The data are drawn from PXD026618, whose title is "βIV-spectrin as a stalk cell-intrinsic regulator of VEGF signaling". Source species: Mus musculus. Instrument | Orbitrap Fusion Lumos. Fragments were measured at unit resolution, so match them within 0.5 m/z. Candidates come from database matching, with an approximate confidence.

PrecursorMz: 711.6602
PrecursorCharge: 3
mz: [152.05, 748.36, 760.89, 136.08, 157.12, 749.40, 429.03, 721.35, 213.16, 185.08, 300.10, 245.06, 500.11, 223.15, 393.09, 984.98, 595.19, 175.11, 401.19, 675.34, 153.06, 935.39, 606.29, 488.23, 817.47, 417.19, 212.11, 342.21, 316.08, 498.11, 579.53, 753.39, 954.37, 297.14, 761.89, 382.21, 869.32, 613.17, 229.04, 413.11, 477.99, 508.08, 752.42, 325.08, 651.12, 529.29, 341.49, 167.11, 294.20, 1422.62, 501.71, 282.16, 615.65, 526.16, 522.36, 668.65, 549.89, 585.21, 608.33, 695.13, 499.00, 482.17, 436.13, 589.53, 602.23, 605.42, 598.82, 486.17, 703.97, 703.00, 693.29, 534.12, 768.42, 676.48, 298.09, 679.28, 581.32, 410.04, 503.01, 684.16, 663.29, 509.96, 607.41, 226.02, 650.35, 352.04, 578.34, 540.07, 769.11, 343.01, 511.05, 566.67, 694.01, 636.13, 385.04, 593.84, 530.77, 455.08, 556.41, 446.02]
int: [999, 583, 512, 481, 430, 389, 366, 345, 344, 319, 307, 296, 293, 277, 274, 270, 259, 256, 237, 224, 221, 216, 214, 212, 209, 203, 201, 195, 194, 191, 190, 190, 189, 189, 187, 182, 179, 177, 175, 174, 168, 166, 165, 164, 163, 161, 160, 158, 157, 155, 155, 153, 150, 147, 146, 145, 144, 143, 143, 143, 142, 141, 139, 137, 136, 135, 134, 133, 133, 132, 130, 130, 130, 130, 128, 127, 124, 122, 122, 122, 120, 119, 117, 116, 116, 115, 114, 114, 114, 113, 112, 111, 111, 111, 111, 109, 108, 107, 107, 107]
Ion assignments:
y1 175.11
y3 417.19
y4 488.23
y6 748.36
y10^2+ 598.82
y14^2+ 760.89
b2 185.08
b3 300.10
b4 429.03
b5 500.11
b6 613.17
y8-98 954.37
y10-98^2+ 549.89
y13-98^2+ 663.29
y15-98^2+ 768.42
b5-18 482.17
a4 401.19
a2 or y1-18 157.12
y15^2+ or y7-98 817.47
precursor-98^3+ 679.28
Y immonium 136.08
Peptide call: SPDEALPGGLGSHS(ph)PYALER (high) or SPDEALPGGLGS(ph)HSPYALER (very low)
The peaks do not settle the modification site.
PTMs: phosphorylation on S14 | Formula: C89H138N25O34P | Theoretical neutral mass: 2131.9576 Da | Intensity explained: 29% | Source protein: Protein PRRC2B (Prrc2b, Q7TPM1) | Location: 793-812